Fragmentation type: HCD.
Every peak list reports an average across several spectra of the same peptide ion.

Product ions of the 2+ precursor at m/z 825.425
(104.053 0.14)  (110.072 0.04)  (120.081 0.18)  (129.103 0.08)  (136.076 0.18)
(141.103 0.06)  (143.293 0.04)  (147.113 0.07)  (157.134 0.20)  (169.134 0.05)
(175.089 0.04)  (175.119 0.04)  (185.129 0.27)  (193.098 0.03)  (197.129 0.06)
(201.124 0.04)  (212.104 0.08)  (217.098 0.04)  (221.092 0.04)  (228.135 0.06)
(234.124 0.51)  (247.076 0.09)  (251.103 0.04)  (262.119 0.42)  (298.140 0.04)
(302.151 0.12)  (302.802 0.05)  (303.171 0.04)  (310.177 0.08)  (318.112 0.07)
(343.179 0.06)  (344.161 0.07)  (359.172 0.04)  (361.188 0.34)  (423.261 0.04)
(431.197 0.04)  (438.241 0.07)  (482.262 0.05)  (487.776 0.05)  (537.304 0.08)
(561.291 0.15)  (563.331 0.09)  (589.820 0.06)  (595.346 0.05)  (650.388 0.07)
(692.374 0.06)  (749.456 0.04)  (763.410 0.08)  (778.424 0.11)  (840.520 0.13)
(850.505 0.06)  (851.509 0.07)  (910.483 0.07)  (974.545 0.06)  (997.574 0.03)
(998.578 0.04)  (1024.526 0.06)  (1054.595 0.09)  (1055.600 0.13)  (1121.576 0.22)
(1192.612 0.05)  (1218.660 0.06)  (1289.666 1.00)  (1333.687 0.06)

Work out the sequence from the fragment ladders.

The precursor at m/z 825.425 with charge 2+ has a neutral mass of 1648.835 Da.

From a start of water plus a proton (19.018), the y ions read from the C-terminal end:
y1 175.119: +156.101 = R
y? 563.331: +388.212 = unidentified residues
y? 692.374: +129.043 = E
y? 763.410: +71.036 = A
y? 910.483: +147.073 = F
y? 1024.526: +114.043 = N
y? 1121.576: +97.050 = P
y? 1192.612: +71.036 = A
y? 1289.666: +97.054 = P
The gap from the last y ion to the whole peptide (MH+) is 360.18, which corresponds to unidentified residues

Beginning at a proton (1.007), read the b ions from the N-terminus:
b2 262.119: +261.112 = perhaps F + N (order unknown)
b3 361.188: +99.069 = V

Reading, N- to C-terminus: (261.112 Da)VPAPNFAE(388.212 Da)R (unresolved stretches are given as masses).

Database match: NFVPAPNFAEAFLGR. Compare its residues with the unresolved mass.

NF weighs 261.111, for the gap of 261.112.
AFLG weighs 388.211, for the gap of 388.212.
The whole peptide comes to 1648.836 Da, against 1648.835 measured.

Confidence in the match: 99%
Annotated peaks: 120.08 -> F immonium, 169.13 -> internal-VP-CO, 175.12 -> y1, 197.13 -> internal-VP, 212.10 -> internal-PN, 234.12 -> a2, 262.12 -> b2, 343.18 -> b3-H2O, 344.16 -> b3-NH3, 359.17 -> internal-PNF, 361.19 -> b3, 561.29 -> y10^2, 563.33 -> y5, 692.37 -> y6, 763.41 -> y7, 910.48 -> y8, 1024.53 -> y9, 1121.58 -> y10, 1192.61 -> y11, 1289.67 -> y12